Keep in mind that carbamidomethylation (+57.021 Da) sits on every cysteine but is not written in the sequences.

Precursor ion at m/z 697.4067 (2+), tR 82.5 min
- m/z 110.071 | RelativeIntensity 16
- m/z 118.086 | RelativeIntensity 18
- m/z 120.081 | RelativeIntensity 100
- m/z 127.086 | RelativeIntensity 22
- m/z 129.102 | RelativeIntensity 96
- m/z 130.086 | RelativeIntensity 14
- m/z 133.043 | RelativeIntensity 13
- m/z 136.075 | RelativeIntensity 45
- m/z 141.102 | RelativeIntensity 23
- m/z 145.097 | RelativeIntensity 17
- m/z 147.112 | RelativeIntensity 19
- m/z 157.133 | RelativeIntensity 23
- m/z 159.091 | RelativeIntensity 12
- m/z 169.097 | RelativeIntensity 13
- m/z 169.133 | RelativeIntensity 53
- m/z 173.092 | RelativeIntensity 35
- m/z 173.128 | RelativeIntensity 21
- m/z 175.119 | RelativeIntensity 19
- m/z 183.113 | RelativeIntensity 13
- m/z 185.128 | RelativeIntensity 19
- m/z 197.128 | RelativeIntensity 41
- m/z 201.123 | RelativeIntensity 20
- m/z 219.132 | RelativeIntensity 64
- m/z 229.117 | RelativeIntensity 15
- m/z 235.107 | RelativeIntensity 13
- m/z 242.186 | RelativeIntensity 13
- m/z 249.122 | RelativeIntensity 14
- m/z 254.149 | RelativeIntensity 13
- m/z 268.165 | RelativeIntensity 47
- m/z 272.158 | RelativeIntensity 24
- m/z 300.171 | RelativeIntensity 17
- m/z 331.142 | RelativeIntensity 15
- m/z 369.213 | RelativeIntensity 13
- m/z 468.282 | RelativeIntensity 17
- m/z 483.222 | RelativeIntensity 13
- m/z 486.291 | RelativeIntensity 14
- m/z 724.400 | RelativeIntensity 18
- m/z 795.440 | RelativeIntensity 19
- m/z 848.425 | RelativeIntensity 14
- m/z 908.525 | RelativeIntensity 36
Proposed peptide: IKTFYALAPVATV [0.80]
Annotation: {"120.081": "Imm-F", "219.132": "y2", "268.165": "int APV", "136.075": "Imm-Y", "908.525": "b8", "272.158": "y3-H2O", "201.123": "y2-H2O", "118.086": "y1", "724.400": "b6", "468.282": "y5-H2O", "486.291": "y5", "483.222": "int TFYA", "369.213": "int PVAT", "242.186": "b2"}

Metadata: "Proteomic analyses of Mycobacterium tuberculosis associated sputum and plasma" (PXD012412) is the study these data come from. Species listed for the study: Mycobacterium tuberculosis and Homo sapiens. Conditions of this sample: extract: FASP tryptic digest. Digestion: trypsin. The fragmentation method was HCD, and the measurements were made on Q Exactive.